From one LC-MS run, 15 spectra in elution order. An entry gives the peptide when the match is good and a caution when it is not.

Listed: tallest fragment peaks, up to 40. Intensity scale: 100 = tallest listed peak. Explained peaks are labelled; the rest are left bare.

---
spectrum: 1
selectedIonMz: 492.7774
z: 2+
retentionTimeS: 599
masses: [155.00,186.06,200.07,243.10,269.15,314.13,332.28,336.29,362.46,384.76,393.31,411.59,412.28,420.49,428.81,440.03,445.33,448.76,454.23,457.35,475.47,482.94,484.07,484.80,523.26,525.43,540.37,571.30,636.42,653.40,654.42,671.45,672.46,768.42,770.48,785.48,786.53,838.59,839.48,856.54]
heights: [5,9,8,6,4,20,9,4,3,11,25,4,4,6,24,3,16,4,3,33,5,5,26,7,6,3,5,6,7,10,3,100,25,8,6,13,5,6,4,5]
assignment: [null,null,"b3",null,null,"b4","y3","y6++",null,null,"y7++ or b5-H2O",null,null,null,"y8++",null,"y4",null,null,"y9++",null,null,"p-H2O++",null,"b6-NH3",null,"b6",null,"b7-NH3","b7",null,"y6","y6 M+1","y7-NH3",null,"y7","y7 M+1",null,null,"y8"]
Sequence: AGANPEIGKK
ID confidence: very high, 99%
Modifications: none; Explained intensity: 77%

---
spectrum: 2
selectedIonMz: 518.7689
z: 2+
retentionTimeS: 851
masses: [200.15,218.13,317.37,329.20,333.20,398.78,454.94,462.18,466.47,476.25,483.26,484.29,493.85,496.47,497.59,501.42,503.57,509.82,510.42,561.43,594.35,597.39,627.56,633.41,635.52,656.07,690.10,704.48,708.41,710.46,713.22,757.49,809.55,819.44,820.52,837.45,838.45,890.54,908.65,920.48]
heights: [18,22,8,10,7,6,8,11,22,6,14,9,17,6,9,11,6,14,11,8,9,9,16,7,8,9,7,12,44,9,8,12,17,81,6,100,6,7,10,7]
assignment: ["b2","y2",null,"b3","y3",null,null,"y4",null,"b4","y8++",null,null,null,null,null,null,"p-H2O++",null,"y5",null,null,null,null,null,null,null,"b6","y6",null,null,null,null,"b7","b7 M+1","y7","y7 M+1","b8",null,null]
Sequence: AKEFVEN[+0.9840]AK
ID confidence: very high, 99%
Modifications: deamidation on N7; Explained intensity: 60%; Source protein: UPF0337 protein SAV0840 (SAV0840, Q99VG5)

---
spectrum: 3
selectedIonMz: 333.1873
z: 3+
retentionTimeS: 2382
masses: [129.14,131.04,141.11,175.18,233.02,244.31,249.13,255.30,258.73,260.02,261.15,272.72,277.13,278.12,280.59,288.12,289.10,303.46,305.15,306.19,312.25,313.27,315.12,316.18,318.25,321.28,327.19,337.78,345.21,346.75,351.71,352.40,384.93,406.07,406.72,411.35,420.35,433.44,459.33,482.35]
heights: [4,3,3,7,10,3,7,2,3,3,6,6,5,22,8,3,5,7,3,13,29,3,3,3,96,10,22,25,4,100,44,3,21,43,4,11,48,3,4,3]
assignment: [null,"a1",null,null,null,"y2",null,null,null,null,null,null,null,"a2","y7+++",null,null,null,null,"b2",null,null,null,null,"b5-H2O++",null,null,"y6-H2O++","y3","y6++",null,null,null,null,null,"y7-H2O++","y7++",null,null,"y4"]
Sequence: [+57.0215]-TFPLHTPK
ID confidence: moderate, 80%
Lower-ranked matches: another sequence or form [very low, 20%]

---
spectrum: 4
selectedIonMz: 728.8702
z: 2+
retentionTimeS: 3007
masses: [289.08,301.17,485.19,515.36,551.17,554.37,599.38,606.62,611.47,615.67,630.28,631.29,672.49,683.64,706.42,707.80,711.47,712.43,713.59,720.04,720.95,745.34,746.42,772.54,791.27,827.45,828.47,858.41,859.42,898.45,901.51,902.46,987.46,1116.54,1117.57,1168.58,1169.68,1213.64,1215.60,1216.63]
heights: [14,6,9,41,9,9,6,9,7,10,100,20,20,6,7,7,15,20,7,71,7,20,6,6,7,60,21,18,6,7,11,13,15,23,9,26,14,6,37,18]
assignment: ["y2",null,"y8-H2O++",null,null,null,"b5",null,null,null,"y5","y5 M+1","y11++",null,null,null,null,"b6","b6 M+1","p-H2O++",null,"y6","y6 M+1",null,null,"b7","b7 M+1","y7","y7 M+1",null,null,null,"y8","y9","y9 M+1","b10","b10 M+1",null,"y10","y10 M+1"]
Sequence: IKVEELDPEN[+0.9840]NR
ID confidence: very high, 98%
Modifications: deamidation on N10; Explained intensity: 75%; Source protein: Small ribosomal subunit protein bS1 (rpsA, Q99U14)

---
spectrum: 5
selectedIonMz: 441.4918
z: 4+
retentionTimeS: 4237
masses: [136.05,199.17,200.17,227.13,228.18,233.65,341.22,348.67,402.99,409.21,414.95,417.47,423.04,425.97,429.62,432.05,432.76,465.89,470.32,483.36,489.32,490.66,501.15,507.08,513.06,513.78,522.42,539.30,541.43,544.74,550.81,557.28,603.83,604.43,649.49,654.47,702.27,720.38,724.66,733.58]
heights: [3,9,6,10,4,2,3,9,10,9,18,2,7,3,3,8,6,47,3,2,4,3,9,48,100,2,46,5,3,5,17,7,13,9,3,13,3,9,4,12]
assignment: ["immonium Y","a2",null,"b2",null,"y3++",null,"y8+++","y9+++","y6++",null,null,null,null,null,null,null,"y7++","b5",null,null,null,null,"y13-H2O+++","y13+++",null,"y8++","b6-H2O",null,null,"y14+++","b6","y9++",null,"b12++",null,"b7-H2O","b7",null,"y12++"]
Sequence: ILAN[+0.9840]GSYIIVHDYRK
ID confidence: high, 95%
Modifications: deamidation on N4; Explained intensity: 76%; Source protein: Phage repressor (NWMN_1812, A0A0H3K9C9)

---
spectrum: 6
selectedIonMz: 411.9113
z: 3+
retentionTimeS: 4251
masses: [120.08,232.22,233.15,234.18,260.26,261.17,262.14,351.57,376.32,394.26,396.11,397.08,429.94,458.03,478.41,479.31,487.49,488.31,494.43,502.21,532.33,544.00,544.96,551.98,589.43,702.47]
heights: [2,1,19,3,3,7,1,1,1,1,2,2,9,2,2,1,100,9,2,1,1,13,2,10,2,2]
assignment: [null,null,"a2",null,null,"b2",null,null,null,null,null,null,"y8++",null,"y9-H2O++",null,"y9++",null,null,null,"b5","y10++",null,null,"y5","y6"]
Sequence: FIN[+0.9840]GVLSNIKK
ID confidence: very high, 98%
Modifications: deamidation on N3; Explained intensity: 77%; Source protein: Transcription antitermination protein NusB (nusB, A6QH69)

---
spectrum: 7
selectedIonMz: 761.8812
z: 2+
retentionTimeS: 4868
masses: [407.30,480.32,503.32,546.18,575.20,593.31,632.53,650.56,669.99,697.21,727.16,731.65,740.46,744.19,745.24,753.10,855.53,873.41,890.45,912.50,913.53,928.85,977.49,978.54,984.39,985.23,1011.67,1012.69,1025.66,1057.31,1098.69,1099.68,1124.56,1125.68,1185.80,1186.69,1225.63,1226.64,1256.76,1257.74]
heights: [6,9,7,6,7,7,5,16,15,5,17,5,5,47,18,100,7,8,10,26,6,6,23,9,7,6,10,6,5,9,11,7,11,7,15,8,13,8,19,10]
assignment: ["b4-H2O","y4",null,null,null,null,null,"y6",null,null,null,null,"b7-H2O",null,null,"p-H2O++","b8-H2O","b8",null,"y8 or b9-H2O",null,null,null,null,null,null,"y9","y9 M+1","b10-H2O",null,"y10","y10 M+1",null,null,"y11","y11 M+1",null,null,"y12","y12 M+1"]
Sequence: EHASSVFN[+0.9840]GIGYIK
ID confidence: very high, 99%
Modifications: deamidation on N8; Explained intensity: 51%; Source protein: FeS assembly protein SufD (sufD, A0A0H3KFA1)

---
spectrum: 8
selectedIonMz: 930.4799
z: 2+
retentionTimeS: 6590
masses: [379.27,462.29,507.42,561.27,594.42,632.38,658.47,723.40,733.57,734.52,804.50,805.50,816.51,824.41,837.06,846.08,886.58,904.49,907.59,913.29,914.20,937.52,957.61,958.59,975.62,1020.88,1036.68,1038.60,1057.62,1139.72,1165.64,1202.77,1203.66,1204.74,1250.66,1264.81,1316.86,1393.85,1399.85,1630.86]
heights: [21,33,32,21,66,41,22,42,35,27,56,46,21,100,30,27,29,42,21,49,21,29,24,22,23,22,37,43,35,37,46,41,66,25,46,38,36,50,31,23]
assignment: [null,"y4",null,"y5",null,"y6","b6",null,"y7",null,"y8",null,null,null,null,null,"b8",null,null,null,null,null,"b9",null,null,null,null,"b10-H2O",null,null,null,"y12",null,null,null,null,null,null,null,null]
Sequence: [+57.0215]-STDALLNNAVATAVETGR
ID confidence: very low, 35%
Lower-ranked matches: another sequence or form [moderate, 65%]

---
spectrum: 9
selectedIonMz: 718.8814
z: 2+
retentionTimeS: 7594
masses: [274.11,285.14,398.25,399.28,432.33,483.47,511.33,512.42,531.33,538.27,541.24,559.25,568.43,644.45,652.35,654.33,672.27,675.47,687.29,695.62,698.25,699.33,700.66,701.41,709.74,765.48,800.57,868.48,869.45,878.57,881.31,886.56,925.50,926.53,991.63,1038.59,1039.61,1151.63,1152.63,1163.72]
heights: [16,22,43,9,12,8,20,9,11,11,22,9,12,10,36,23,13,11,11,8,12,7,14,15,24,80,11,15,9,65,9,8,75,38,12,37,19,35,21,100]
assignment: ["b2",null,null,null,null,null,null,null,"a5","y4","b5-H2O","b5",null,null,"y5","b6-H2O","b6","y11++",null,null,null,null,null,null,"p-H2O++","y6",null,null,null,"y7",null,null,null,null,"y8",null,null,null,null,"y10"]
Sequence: SWN[+0.9840]GLIINYLSR
ID confidence: very high, 98%
Modifications: deamidation on N3; Explained intensity: 47%; Source protein: HTH hxlR-type domain-containing protein (NWMN_2027, A0A0H3K9R2)

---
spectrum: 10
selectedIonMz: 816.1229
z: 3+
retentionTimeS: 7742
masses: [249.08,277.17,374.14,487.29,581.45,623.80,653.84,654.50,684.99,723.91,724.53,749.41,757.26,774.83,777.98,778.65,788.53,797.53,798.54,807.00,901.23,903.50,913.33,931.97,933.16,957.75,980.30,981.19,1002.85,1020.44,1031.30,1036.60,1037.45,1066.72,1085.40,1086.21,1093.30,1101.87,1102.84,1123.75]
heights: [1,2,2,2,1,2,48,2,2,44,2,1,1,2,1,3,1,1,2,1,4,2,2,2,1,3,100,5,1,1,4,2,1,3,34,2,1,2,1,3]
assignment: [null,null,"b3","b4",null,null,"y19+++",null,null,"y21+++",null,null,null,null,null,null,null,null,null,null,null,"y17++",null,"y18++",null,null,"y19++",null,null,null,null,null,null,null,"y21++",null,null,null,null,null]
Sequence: LYPIPGGSIMGIPTDIKPFVTTK selected as M+1
ID confidence: high, 90%
Modifications: none; Explained intensity: 79%; Source protein: Coproporphyrinogen III oxidase (hemY, A0A0H3K8Y5)

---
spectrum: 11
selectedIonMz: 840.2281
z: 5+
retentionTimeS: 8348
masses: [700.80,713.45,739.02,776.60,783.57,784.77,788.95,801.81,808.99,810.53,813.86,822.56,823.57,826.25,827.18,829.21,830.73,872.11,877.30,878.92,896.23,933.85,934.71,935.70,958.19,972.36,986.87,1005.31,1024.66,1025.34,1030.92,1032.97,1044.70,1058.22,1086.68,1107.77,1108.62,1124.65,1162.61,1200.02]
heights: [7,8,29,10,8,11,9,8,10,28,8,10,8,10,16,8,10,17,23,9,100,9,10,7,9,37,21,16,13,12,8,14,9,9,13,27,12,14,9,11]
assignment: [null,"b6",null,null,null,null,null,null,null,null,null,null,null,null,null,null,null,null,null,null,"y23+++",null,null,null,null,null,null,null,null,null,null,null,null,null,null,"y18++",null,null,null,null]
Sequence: TIEQQIINDEVDIGVTTLPVDHHIFDYTTLDKEDLR selected as M+1
ID confidence: moderate, 75%
Lower-ranked matches: IEQQIADIFSKYSYIC[+57.0215]EKYEDSIAIEFEALLLNIK [very low, 5%]; another sequence or form [very low, 20%]

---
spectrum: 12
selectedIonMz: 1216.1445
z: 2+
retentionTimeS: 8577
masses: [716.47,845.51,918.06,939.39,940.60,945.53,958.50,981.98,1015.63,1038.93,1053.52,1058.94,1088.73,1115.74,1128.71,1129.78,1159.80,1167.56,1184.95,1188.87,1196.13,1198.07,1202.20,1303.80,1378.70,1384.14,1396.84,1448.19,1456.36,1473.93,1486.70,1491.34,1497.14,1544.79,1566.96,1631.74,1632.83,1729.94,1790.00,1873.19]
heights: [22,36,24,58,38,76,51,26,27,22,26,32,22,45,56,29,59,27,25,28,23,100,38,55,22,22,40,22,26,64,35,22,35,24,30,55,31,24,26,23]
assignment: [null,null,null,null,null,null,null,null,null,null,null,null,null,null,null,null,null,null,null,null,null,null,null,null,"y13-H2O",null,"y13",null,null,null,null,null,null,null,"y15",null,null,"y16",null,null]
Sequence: AVNFGIVYGISDYGLSQSLGITR selected as M+1
ID confidence: low, 50%
Lower-ranked matches: another sequence or form [low, 50%]

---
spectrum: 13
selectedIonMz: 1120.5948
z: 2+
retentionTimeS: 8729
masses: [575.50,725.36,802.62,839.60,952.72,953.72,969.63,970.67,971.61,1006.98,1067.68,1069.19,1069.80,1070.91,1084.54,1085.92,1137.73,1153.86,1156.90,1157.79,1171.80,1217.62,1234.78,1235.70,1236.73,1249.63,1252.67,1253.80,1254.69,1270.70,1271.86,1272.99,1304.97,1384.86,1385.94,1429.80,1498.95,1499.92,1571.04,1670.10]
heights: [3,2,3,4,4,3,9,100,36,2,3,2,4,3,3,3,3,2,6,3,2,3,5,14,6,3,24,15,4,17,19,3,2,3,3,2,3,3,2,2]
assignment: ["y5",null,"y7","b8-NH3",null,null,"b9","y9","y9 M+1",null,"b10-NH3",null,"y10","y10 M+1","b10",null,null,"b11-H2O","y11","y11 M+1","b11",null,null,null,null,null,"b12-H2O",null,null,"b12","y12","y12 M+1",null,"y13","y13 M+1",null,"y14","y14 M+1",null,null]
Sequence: SIEEIVANLDSVPANIQ[+0.9840]TAVR
ID confidence: low, 60%
Lower-ranked matches: SIEEIVANLDSVPAN[+0.9840]IQTAVR [very low, 25%]; another sequence or form [very low, 15%]
Source protein: Superoxide dismutase [Mn/Fe] 1 (sodA, P0A0J1)

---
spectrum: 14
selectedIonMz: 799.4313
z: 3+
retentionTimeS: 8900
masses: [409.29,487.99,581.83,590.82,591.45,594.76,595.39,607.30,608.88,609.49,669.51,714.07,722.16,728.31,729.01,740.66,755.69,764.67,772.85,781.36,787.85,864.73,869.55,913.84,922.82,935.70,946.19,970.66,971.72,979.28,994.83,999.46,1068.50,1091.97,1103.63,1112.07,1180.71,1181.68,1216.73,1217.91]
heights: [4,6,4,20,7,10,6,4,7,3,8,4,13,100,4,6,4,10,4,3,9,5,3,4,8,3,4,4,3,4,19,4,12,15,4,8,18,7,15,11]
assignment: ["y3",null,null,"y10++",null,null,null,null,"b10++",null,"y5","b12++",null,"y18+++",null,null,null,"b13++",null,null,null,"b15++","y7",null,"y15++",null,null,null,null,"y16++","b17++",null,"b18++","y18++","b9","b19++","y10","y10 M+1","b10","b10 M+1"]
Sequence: DVPQIIWH[+57.0215]GLPLTEAFLFSR
ID confidence: moderate, 70%
Lower-ranked matches: another sequence or form [very low, 30%]

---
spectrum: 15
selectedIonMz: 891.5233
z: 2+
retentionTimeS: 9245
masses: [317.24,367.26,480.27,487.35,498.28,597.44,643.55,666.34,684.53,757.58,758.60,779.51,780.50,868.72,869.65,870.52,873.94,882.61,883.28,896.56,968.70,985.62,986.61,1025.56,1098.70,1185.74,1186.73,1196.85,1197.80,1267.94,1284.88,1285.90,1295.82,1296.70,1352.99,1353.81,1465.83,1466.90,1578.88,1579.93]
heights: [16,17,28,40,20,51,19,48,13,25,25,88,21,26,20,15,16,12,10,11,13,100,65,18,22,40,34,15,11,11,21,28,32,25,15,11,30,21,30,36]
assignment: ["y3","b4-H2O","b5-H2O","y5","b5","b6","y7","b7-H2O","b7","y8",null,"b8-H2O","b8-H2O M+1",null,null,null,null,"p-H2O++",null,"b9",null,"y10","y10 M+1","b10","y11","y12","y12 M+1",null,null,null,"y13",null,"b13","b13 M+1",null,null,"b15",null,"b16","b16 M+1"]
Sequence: [+26.0157]-LGTSIVSIVENGVGLLGK
ID confidence: high, 90%
Modifications: an acetaldehyde adduct on the N-terminus; Explained intensity: 79%; Source protein: Phenol-soluble modulin beta 1 (NWMN_1084, A0A0H3KCA8)

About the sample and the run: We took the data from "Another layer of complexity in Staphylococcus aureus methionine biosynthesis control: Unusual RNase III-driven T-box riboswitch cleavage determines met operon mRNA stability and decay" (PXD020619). The sample originates from Staphylococcus aureus subsp. aureus str. Newman. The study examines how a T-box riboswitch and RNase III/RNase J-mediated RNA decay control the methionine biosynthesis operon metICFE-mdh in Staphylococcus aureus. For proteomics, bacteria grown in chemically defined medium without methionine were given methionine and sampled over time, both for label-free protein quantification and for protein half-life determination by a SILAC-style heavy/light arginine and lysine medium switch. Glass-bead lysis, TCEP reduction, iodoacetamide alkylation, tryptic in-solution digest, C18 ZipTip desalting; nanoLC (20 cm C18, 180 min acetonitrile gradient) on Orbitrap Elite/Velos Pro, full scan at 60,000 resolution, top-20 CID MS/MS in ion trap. The sample: strain: Newman; material: cells; medium: chemically defined medium without methionine; treatment: methionine addition after methionine deprivation; dose: 10 mM methionine; time: 240 min after methionine addition; method: Orbitrap Elite, label-free. Proteolysis: trypsin. Fragmentation was done with CID. Fragment m/z values are accurate only to about 0.5.